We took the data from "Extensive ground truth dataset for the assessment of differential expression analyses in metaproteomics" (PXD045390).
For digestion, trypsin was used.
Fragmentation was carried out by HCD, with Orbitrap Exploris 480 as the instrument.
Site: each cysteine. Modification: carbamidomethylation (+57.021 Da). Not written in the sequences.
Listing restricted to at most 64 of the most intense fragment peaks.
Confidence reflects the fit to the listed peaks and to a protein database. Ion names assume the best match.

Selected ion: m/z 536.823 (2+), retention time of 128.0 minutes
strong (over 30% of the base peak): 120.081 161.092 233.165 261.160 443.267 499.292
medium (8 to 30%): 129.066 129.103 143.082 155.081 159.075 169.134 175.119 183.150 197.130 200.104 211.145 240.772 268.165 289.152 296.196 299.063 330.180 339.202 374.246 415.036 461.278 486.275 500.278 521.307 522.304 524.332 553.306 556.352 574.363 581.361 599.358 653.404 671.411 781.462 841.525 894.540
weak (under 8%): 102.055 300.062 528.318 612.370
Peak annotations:
120.081	immonium F
129.066	int(GA)
143.082	y2-H2O
161.092	y2
183.150	int(LP-CO)
200.104	int(GAA)
211.145	int(LP)
233.165	a2
261.160	b2
268.165	int(PIG)
289.152	y4
339.202	int(PIGA)
374.246	b3
443.267	b4-H2O
461.278	b4
499.292	y6
528.318	precursor-NH3++
556.352	b5-H2O
574.363	b5
612.370	y7
653.404	b6-H2O
671.411	b6
841.525	b8
894.540	b9-H2O
Suggested sequence: FILSLPIGAAA (prob. 0.99)
Intensity explained: 72%
Bonds covered: 8 of 10
Measured neutral mass: 1071.631 Da
Order taken from the database: F1-I2